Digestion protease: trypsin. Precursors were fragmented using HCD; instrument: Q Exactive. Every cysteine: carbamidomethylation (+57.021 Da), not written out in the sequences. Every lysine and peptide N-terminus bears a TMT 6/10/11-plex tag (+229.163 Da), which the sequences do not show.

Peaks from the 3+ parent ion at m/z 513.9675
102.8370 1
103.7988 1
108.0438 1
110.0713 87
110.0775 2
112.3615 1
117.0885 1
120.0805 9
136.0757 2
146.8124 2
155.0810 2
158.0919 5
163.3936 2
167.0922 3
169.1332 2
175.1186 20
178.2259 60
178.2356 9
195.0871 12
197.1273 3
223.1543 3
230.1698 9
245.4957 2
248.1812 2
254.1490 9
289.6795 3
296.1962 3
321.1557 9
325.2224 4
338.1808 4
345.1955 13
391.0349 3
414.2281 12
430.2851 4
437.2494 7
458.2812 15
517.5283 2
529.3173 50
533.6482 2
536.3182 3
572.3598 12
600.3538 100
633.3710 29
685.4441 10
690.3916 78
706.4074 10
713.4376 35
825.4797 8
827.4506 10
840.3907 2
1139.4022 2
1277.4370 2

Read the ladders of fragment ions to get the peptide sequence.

With a charge of 3+, the precursor at m/z 513.9675 amounts to 1538.881 Da as a neutral molecule.

y ions in order from the C-terminus, measured from water plus a proton (19.018):
y1 175.1186: +156.1008 = R
y2 338.1808: +163.0622 = Y
y3 437.2494: +99.0686 = V
y4 536.3182: +99.0688 = V
y5 633.3710: +97.0528 = P
y6 690.3916: +57.0206 = G
y7 827.4506: +137.0590 = H
MH+ minus the last y ion: 712.44 = residues left unassigned

In the b series, reading runs from the N-terminus and begins at a proton (1.007):
b1 345.1955: +344.1882 = D with the terminal +229.16
b2 458.2812: +113.0857 = L/I
b3 529.3173: +71.0361 = A
b4 600.3538: +71.0365 = A
b5 713.4376: +113.0838 = L/I

The peptide in the match is DLAALHGPVVYR, at 1538.877 Da by calculation. Caveat: nothing in these steps tells L from I.

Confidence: 99%
Annotation: 175.1186 is y1, 338.1808 is y2, 437.2494 is y3, 536.3182 is y4, 633.3710 is y5, 690.3916 is y6, 827.4506 is y7, 414.2281 is y7++, 345.1955 is b1, 458.2812 is b2, 529.3173 is b3, 600.3538 is b4, 713.4376 is b5, 158.0919 is y1-NH3, 321.1557 is y2-NH3, 430.2851 is a2, 572.3598 is a4, 685.4441 is a5, 155.0810 is internal GP, 167.0922 is internal HG-CO, 169.1332 is internal PV-CO, 195.0871 is internal HG, 197.1273 is internal PV, 254.1490 is internal GPV, 296.1962 is internal PVV, 110.0713 is imm. H, 136.0757 is imm. Y, 230.1698 is cleaved tag